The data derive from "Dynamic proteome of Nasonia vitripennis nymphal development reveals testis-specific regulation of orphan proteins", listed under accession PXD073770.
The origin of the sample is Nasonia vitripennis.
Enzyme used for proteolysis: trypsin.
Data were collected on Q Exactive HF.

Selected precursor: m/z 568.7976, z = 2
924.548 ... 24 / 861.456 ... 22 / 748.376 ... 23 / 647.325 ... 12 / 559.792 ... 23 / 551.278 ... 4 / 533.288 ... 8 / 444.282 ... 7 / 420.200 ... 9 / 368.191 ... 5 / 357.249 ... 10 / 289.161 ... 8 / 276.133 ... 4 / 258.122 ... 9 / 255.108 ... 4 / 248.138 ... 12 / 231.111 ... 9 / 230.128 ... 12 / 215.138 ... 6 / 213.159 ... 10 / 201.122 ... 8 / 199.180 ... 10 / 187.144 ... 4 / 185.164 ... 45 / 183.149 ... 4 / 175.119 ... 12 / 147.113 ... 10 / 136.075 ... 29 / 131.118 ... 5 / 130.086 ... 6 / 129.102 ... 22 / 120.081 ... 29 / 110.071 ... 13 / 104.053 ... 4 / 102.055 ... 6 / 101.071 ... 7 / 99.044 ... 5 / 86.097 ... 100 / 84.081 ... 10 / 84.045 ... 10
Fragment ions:
* 86.097 = immonium L/I
* 120.081 = immonium F
* 559.792 = parent-H2O++
* 748.376 = y6+
* 861.456 = y7+
* 248.138 = a2+
* 647.325 = y5+
* 175.119 = y1+
* 84.045 = immonium Q-NH3
* 420.200 = y3+
* 258.122 = b2-H2O+
* 533.288 = y4+
* 289.161 = y2+
* 101.071 = a1+
* 215.138 = LT internal
* 104.053 = immonium M
* 276.133 = b2+
* 187.144 = LT-CO internal
Best candidate: QFLTNLMNR (prob. 99%)
PTMs: none; Monoisotopic mass: 1135.5808 Da; Bonds covered: 7 of 8; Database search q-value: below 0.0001; Order not shown by the fragments: Q1-F2